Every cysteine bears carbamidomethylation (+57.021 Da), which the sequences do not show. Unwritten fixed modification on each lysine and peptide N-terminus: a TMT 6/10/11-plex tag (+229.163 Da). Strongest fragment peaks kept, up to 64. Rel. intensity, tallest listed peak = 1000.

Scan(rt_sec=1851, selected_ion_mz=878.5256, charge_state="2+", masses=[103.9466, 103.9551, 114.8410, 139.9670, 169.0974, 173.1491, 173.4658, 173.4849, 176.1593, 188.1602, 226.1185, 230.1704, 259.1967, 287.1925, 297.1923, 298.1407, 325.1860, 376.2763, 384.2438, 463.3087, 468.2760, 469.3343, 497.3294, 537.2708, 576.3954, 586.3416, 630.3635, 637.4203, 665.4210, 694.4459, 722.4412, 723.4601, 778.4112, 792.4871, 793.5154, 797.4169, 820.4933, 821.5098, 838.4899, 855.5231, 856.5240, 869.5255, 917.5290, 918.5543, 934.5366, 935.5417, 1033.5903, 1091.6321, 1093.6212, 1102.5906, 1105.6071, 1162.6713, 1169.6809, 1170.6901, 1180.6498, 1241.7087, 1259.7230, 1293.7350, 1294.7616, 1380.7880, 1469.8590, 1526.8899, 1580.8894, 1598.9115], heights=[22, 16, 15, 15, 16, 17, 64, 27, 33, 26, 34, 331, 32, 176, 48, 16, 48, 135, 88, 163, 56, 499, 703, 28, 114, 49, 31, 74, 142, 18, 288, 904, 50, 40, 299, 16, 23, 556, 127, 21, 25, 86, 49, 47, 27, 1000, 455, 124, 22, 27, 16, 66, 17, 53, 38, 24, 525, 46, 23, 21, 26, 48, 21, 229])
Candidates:
* GPIPAGVPN(+0.98)FLSK (99%)
Formula: C77[13C]8H136N16[15N]2O21 | Calculated monoisotopic mass: 1755.0337 Da | Explained intensity: 88% | Cleavages seen: 12 of 12 | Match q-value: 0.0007 | Organism: Chlamydomonas reinhardtii | Precursor neutral mass: 1755.037 Da | Order not shown by the fragments: none
Assigned peaks:
mz,ion
376.2763,y1+
463.3087,y2+
576.3954,y3+
723.4601,y4+
838.4899,y5+
935.5417,y6+
468.2760,y6++
1091.6321,y8+
1162.6713,y9+
1259.7230,y10+
630.3635,y10++
1469.8590,y12+
287.1925,b1+
384.2438,b2+
497.3294,b3+
665.4210,b5+
722.4412,b6+
821.5098,b7+
918.5543,b8+
1033.5903,b9+
1180.6498,b10+
1293.7350,b11+
917.5290,y6-H2O+
1241.7087,y10-H2O+
259.1967,a1+
469.3343,a3+
637.4203,a5+
694.4459,a6+
793.5154,a7+
869.5255,precursor-H2O++
169.0974,int PA
226.1185,int PAG
325.1860,int PAGV
537.2708,int PAGVPN(+0.98)
230.1704,tag ion

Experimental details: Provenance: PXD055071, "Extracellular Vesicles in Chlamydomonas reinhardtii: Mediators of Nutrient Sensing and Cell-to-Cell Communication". Sample from Chlamydomonas reinhardtii. The sample: material: extracellular vesicles from culture medium. The digestion used trypsin. The fragmentation method was HCD, and the measurements were made on Orbitrap Fusion.